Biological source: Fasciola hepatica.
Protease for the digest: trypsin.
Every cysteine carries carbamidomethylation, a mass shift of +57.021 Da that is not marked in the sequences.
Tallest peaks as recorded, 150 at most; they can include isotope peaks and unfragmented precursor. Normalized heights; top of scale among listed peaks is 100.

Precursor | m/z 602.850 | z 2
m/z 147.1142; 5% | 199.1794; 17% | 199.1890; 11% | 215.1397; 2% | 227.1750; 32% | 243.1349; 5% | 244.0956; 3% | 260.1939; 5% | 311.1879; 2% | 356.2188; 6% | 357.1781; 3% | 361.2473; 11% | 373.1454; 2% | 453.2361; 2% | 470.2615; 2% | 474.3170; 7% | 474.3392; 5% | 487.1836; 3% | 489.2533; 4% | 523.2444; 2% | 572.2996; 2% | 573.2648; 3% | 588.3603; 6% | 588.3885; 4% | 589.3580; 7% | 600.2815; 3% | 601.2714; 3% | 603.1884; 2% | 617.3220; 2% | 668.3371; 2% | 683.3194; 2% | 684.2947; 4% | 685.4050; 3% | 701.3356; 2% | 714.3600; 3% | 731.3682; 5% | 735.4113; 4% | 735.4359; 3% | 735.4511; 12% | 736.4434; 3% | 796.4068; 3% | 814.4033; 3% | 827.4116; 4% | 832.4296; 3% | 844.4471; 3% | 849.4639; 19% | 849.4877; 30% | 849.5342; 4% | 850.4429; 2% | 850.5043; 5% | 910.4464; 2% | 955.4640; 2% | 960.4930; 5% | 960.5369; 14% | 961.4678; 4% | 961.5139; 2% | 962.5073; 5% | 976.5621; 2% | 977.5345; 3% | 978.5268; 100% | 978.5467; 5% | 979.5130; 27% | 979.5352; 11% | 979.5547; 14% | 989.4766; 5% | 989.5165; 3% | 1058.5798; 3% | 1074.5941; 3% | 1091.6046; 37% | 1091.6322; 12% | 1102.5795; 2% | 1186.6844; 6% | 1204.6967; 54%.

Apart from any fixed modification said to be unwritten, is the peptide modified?
The answer is no.

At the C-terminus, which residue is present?
Lysine, symbol K.

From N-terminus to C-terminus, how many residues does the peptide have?
It contains 10 residues.

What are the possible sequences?
ILENFNLTIK
Est. probability: 99%

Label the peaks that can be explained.
y1 147.1142, a2 199.1794, internal LT 215.1397, b2 227.1750, internal LE 243.1349, y2 260.1939, b3 356.2188, internal LEN 357.1781, y3 361.2473, b4-17 453.2361, b4 470.2615, y4 474.3170, y5 588.3603, b5 617.3220, b6-17 714.3600, b6 731.3682, y6 735.4359, y6 iso1 736.4434, b7-17 827.4116, b7 844.4471, y7 849.4877, y8-18 960.4930, y8-17 961.5139, y8 978.5268, y8 iso1 979.5352, b9 1058.5798, y9-17 1074.5941, y9 1091.6046

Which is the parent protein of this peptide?
ATP binding cassette subfamily B MDR TAP (D915_006539, A0A4E0RA79), residues 380 to 389; number of other genes with the same peptide: 2.

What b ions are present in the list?
b2, b3, b4, b5, b6, b7 and b9.

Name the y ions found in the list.
y1, y2, y3, y4, y5, y6, y7, y8 and y9.

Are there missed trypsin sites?
There are none.